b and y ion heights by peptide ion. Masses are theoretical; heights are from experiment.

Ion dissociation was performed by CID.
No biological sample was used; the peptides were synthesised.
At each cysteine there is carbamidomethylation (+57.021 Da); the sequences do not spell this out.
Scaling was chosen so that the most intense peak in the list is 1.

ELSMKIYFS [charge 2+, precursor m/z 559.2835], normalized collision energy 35
<pre>
243.134 / 0.175 "b2"
253.118 / 1.000 "y2"
295.154 / 0.001 "b5^2"
329.184 / 0.019 "y5^2"
330.166 / 0.046 "b3"
394.704 / 0.036 "y6^2"
416.182 / 0.318 "y3"
433.228 / 0.013 "b7^2"
438.220 / 0.398 "y7^2"
461.206 / 0.041 "b4"
506.762 / 0.773 "b8^2"
529.266 / 0.241 "y4"
589.301 / 0.048 "b5"
657.361 / 0.590 "y5"
702.385 / 0.139 "b6"
788.401 / 0.203 "y6"
865.449 / 0.498 "b7"
875.433 / 1.000 "y7"
988.517 / 0.006 "y8"
1012.517 / 0.377 "b8"
</pre>

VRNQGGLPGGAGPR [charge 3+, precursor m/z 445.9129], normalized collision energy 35
<pre>
165.100 / 0.001 "y3^2"
175.119 / 0.001 "y1"
229.130 / 0.001 "y5^2"
249.643 / 0.001 "b4^2"
256.177 / 0.001 "b2"
272.172 / 0.003 "y2"
278.154 / 0.002 "b5^2"
306.167 / 1.000 "y7^2"
329.193 / 0.023 "y3"
363.206 / 0.266 "b7^2"
370.220 / 0.004 "b3"
391.219 / 0.004 "y9^2"
400.230 / 0.009 "y4"
411.733 / 0.024 "b8^2"
419.730 / 0.006 "y10^2"
440.243 / 0.030 "b9^2"
457.252 / 0.024 "y5"
468.754 / 0.015 "b10^2"
498.278 / 0.003 "b4"
504.273 / 0.037 "b11^2"
514.273 / 0.039 "y6"
532.783 / 0.007 "b12^2"
540.781 / 0.002 "y12^2"
555.300 / 0.002 "b5"
581.310 / 0.001 "b13^2"
611.326 / 0.271 "y7"
612.321 / 0.095 "b6"
725.405 / 0.387 "b7"
781.432 / 0.001 "y9"
879.480 / 0.001 "b9"
936.501 / 0.001 "b10"
</pre>

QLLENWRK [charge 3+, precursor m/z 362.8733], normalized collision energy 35
<pre>
147.113 / 0.027 "y1"
152.111 / 0.002 "y2^2"
242.150 / 0.027 "b2"
245.150 / 0.026 "y3^2"
302.172 / 0.582 "y4^2"
355.234 / 0.003 "b3"
366.693 / 0.269 "y5^2"
423.235 / 1.000 "y6^2"
470.754 / 0.065 "b7^2"
479.777 / 0.038 "y7^2"
484.277 / 0.012 "b4"
489.293 / 0.025 "y3"
598.320 / 0.001 "b5"
603.336 / 0.007 "y4"
732.379 / 0.001 "y5"
</pre>

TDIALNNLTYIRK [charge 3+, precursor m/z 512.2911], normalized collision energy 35
<pre>
147.113 / 0.001 "y1"
208.653 / 0.001 "y3^2"
217.082 / 0.104 "b2"
290.184 / 0.002 "y4^2"
303.214 / 0.003 "y2"
330.166 / 0.053 "b3"
340.708 / 0.004 "y5^2"
397.250 / 0.003 "y6^2"
401.203 / 0.030 "b4"
416.298 / 0.004 "y3"
454.272 / 0.009 "y7^2"
511.293 / 0.001 "y8^2"
567.835 / 0.284 "y9^2"
579.361 / 0.011 "y4"
603.354 / 0.655 "y10^2"
628.330 / 0.003 "b6"
659.896 / 1.000 "y11^2"
680.409 / 0.019 "y5"
694.880 / 0.003 "b12^2"
717.409 / 0.048 "y12^2"
742.373 / 0.003 "b7"
793.493 / 0.006 "y6"
855.457 / 0.001 "b8"
907.536 / 0.001 "y7"
956.505 / 0.001 "b9"
1021.579 / 0.001 "y8"
</pre>

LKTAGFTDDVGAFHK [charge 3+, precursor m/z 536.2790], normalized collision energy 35
<pre>
216.124 / 0.002 "y3^2"
236.150 / 0.001 "b5^2"
242.186 / 0.127 "b2"
251.642 / 0.003 "y4^2"
280.153 / 0.025 "y5^2"
284.172 / 0.013 "y2"
309.684 / 0.001 "b6^2"
329.687 / 0.092 "y6^2"
343.234 / 0.017 "b3"
360.208 / 0.034 "b7^2"
387.201 / 0.044 "y7^2"
414.271 / 0.021 "b4"
417.721 / 0.010 "b8^2"
431.240 / 0.033 "y3"
444.714 / 0.029 "y8^2"
471.293 / 0.011 "b5"
475.235 / 0.045 "b9^2"
495.238 / 0.030 "y9^2"
502.277 / 0.051 "y4"
524.769 / 0.143 "b10^2"
559.299 / 0.256 "y5"
568.772 / 0.042 "y10^2"
588.798 / 0.019 "b12^2"
597.283 / 0.052 "y11^2"
618.361 / 0.023 "b6"
632.801 / 0.157 "y12^2"
658.367 / 0.055 "y6"
662.333 / 0.009 "b13^2"
683.325 / 1.000 "y13^2"
719.409 / 0.013 "b7"
730.862 / 0.028 "b14^2"
747.373 / 0.048 "y14^2"
773.394 / 0.025 "y7"
834.436 / 0.021 "b8"
888.421 / 0.021 "y8"
949.463 / 0.049 "b9"
989.469 / 0.025 "y9"
1048.531 / 0.006 "b10"
1105.552 / 0.001 "b11"
1136.537 / 0.004 "y10"
1176.589 / 0.002 "b12"
1193.559 / 0.005 "y11"
1264.596 / 0.001 "y12"
1323.658 / 0.001 "b13"
</pre>